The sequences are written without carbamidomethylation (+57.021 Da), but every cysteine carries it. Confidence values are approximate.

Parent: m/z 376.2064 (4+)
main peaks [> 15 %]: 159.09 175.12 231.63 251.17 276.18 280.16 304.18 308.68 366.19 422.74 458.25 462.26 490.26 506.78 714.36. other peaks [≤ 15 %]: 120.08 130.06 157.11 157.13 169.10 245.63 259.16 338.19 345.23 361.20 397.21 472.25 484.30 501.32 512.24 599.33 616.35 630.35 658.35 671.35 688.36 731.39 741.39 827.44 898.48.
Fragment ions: [(490.26, "b(3)"), (458.25, "y(8)²⁺"), (422.74, "y(7)²⁺"), (506.78, "y(9)²⁺"), (462.26, "a(3)"), (304.18, "b(2)"), (251.17, "y(4)²⁺"), (714.36, "y(6)-NH3"), (159.09, "imm. W"), (276.18, "a(2)"), (308.68, "y(5)²⁺"), (366.19, "y(6)²⁺"), (175.12, "y(1)"), (484.30, "y(4)-NH3"), (501.32, "y(4)"), (120.08, "imm. F"), (599.33, "y(5)-NH3"), (658.35, "b(5)"), (616.35, "y(5)"), (630.35, "a(5)"), (827.44, "y(7)-NH3"), (245.63, "b(3)²⁺"), (169.10, "internal PA"), (898.48, "y(8)-NH3"), (472.25, "b(3)-H2O"), (338.19, "y(9)³⁺"), (157.11, "y(1)-H2O"), (397.21, "internal PAID")]
Ranking:
1) RFWPAIDDGLRR	very strong, 99%
Share of listed intensity explained: 85%
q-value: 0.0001
Species: Rattus norvegicus
Measured neutral mass: 1500.796 Da

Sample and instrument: Sample organism: Rattus norvegicus. Digestion of the proteins employed trypsin. The instrument in this experiment was Orbitrap Exploris 480; ions were fragmented by HCD.